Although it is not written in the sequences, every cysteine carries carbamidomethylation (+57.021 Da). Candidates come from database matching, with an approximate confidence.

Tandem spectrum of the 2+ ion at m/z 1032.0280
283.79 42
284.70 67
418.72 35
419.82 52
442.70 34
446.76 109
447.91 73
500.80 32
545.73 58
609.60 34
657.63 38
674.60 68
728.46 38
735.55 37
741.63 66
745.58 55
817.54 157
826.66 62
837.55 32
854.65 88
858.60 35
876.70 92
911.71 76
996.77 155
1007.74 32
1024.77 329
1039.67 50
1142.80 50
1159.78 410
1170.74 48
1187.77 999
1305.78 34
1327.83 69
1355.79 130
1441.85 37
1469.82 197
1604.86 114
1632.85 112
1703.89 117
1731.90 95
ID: GRLDNGQLGLYPANYVEAI, probability 99%
PTMs: none; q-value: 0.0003; Neutral mass: 2062.041 Da; Stretches of unproven order: G1-Q7, P12-A13, E17-I19
Fragment annotation: 735.55 is b_14++, 741.63 is b_7, 826.66 is a_8, 837.55 is b_8-NH3, 854.65 is b_8, 858.60 is y_8-H2O, 876.70 is y_8, 911.71 is b_9, 996.77 is a_10, 1007.74 is b_10-NH3, 1024.77 is b_10, 1039.67 is y_9, 1159.78 is a_11, 1170.74 is b_11-NH3, 1187.77 is b_11, 1305.78 is y_12-NH3, 1327.83 is a_13, 1355.79 is b_13, 1441.85 is a_14, 1469.82 is b_14, 1604.86 is y_15-NH3 or a_15, 1632.85 is b_15, 1703.89 is a_16, 1731.90 is b_16

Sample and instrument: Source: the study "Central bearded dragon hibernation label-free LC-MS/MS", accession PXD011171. Sample source (organism): Pogona vitticeps. For digestion, trypsin was used. The measurements were made on Orbitrap Fusion Lumos. Fragment m/z values are accurate only to about 0.5.